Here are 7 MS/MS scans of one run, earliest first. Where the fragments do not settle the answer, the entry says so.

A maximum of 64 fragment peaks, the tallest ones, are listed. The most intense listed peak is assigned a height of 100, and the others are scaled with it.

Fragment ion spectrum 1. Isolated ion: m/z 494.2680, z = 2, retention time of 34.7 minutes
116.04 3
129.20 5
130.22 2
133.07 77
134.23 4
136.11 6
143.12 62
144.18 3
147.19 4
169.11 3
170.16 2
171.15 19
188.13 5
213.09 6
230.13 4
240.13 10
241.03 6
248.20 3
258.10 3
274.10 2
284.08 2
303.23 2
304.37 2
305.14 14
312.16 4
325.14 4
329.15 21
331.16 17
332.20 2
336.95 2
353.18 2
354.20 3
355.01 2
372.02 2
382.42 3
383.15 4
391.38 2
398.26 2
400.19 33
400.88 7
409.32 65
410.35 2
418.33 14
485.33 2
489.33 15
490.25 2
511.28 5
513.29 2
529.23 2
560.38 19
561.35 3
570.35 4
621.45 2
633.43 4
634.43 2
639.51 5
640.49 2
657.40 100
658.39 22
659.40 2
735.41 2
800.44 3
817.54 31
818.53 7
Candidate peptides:
1. GIC[Carbamidomethyl]PAALGTK: 0.99
PTMs: carbamidomethylation on C3
Bond coverage: 8 of 9
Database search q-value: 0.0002
Measured neutral mass: 986.521 Da
Annotated peaks: 129.20 = y1-H2O, 143.12 = a2, 147.19 = y1, 171.15 = b2, 230.13 = y2-H2O, 248.20 = y2, 303.23 = a3, 305.14 = y3, 329.15 = y7++, 331.16 = b3, 409.32 = y8++, 418.33 = y4, 489.33 = y5, 490.25 = y5 isotope, 560.38 = y6, 561.35 = y6 isotope, 570.35 = b6, 639.51 = y7-H2O, 657.40 = y7, 658.39 = y7 isotope, 800.44 = y8-NH3, 817.54 = y8, 818.53 = y8 isotope

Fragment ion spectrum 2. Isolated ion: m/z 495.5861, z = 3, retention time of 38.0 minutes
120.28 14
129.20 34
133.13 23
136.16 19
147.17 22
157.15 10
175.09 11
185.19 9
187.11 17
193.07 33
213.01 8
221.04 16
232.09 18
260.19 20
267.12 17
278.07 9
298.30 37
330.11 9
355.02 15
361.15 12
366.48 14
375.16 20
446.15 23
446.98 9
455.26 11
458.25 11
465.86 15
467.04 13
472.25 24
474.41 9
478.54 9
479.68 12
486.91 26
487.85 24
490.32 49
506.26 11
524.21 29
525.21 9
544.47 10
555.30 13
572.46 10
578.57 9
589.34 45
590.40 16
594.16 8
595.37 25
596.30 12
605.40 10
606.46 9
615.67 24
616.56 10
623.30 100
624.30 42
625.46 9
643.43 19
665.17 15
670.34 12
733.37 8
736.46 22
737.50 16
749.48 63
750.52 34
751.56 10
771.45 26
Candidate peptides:
1. AEHEGVLC[Carbamidomethyl]VETIK: 0.50
2. AEHEGVIC[Carbamidomethyl]VETIK: 0.50
Measured neutral mass: 1483.736 Da
Annotated peaks (first sequence): 129.20 = y1-H2O, 147.17 = y1, 260.19 = y2, 375.16 = y6++, 490.32 = y4, 506.26 = b5-H2O, 524.21 = b5, 525.21 = b5 isotope, 589.34 = y5, 590.40 = y5 isotope, 623.30 = b6, 624.30 = b6 isotope, 736.46 = b7, 749.48 = y6, 750.52 = y6 isotope

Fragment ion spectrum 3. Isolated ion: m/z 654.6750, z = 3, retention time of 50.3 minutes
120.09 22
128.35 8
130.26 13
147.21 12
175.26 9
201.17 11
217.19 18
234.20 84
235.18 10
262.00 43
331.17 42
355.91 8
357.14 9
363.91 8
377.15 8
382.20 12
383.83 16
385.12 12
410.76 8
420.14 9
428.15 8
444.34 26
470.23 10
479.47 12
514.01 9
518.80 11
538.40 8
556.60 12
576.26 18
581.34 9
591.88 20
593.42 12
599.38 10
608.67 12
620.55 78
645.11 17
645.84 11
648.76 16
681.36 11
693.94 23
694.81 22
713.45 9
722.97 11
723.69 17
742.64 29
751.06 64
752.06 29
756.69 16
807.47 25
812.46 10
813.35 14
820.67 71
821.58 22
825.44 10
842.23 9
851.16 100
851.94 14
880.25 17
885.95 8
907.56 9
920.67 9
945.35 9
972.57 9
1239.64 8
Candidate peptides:
1. NFSINFGPQHPAAHGVLR: 0.99
PTMs: none
Bond coverage: 9 of 17
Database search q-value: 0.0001
Protein match: NADH-quinone oxidoreductase subunit D (nuoD, A9W1N0)
Measured neutral mass: 1961.003 Da
Annotated peaks: 120.09 = imm. F, 175.26 = y1, 234.20 = a2, 262.00 = b2, 331.17 = b3-H2O, 444.34 = y4 or b4-H2O, 479.47 = y9++, 576.26 = b5, 581.34 = y5, 591.88 = y11++, 620.55 = y12++ or b11++, 693.94 = y13++, 723.69 = y7 or b6, 751.06 = y14++, 807.47 = y15++, 820.67 = y8, 821.58 = y8 isotope, 851.16 = y16++, 1239.64 = b11 or y12

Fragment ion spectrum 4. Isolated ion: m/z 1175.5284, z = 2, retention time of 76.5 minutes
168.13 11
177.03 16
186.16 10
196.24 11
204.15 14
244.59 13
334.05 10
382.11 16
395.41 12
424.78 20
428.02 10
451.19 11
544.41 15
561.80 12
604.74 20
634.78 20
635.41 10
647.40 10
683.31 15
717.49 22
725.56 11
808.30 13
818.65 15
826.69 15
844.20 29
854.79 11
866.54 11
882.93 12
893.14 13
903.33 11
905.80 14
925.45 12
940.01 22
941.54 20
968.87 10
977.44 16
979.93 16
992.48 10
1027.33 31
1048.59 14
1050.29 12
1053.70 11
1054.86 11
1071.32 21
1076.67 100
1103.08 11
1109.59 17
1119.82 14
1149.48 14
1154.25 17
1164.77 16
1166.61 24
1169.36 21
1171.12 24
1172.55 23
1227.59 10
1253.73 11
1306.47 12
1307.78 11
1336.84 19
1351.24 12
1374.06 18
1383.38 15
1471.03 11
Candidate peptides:
1. TPHDEWDYAGVNVMMLSEQK: 0.90
PTMs: none
Bond coverage: 5 of 19
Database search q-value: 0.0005
Measured neutral mass: 2349.042 Da
Annotated peaks: 451.19 = b4, 866.54 = y7, 1027.33 = b8-NH3, 1076.67 = y18++, 1166.61 = parent-H2O++, 1172.55 = b10, 1306.47 = y12

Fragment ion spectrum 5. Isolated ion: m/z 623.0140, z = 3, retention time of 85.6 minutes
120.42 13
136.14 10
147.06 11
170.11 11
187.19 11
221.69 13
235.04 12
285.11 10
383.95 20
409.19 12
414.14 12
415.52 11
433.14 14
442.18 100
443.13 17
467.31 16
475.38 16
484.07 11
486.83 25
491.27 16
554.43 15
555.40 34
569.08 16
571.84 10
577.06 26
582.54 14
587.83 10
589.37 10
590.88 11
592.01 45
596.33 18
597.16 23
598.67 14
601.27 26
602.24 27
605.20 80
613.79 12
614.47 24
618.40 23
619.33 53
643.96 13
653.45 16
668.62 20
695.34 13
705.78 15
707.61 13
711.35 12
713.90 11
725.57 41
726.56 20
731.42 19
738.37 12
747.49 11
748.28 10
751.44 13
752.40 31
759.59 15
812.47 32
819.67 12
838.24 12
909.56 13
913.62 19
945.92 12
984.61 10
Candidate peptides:
1. GPGSDVALSVATSGLLPVAR: 0.90
PTMs: none
Bond coverage: 7 of 19
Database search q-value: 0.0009
Measured neutral mass: 1866.020 Da
Annotated peaks: 414.14 = b5, 442.18 = y4 or b10++, 555.40 = y5, 571.84 = b13++, 668.62 = y6, 725.57 = y7, 726.56 = y7 isotope, 812.47 = y8, 913.62 = y9, 984.61 = y10

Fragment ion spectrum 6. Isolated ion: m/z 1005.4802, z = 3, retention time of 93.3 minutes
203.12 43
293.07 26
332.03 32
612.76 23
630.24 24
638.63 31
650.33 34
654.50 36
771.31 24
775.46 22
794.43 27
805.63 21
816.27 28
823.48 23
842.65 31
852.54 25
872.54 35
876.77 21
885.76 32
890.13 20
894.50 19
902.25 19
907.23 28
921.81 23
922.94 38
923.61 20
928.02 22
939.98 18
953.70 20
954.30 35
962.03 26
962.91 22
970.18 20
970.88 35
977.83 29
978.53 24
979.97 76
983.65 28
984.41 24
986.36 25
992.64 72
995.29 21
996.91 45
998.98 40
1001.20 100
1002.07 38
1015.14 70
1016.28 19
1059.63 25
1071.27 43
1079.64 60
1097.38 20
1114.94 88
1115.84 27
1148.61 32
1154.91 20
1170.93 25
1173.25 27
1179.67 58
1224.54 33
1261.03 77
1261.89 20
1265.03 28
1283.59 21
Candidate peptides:
1. SDEYYEAQALTLTDDLGDRVEAEALAR: 0.90
PTMs: none
Bond coverage: 11 of 26
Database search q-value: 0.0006
Protein match: Lon protease (lon, A0AAX3WQH4)
Measured neutral mass: 3013.419 Da
Annotated peaks: 203.12 = b2, 332.03 = b3, 630.24 = y6 or a5, 650.33 = y12++, 816.27 = y15++, 872.54 = y16++, 922.94 = y17++, 979.97 = y18++, 986.36 = b8, 1001.20 = b18++, 1015.14 = y19++, 1114.94 = y21++, 1261.03 = y23++

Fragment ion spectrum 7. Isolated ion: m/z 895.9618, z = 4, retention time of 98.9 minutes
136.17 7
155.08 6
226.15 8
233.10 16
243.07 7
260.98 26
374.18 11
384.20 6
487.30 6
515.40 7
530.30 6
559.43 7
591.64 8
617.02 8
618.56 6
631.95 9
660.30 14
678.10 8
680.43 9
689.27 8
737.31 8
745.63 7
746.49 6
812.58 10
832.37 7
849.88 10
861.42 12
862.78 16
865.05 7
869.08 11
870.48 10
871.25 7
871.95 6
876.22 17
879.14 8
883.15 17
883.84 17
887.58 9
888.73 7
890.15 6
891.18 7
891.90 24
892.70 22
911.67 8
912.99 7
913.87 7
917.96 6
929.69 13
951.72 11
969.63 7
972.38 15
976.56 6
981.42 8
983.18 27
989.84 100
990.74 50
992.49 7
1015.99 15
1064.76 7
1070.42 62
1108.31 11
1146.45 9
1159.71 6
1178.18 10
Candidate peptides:
1. EMIYVC[Carbamidomethyl]RPAGILSIPGVYGGLVDKMPMGALMNK: 0.90
PTMs: carbamidomethylation on C6
Bond coverage: 5 of 32
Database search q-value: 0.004
Measured neutral mass: 3579.818 Da
Annotated peaks: 136.17 = imm. Y, 233.10 = a2, 260.98 = b2 or y2, 374.18 = b3 or y3-H2O, 487.30 = y4-H2O, 660.30 = y19+++, 861.42 = y8, 862.78 = y16++, 870.48 = b16-H2O++, 989.84 = y19++, 992.49 = y9, 1146.45 = y22++

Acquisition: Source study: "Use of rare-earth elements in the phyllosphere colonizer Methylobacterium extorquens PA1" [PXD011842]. The material is from Methylorubrum extorquens PA1. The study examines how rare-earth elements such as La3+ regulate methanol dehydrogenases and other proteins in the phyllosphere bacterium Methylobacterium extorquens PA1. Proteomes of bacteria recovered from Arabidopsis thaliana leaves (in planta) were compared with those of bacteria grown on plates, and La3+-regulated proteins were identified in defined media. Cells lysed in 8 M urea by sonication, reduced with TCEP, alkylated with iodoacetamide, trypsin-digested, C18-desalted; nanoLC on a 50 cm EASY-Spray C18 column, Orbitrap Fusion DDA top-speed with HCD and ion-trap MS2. Recorded for this sample: strain: PA1; material: bacterial cells; setting: in planta (Arabidopsis thaliana phyllosphere). Digestion was done with trypsin. Instrument: Orbitrap Fusion (fragmentation by HCD). Fragment tolerance: 0.5 m/z.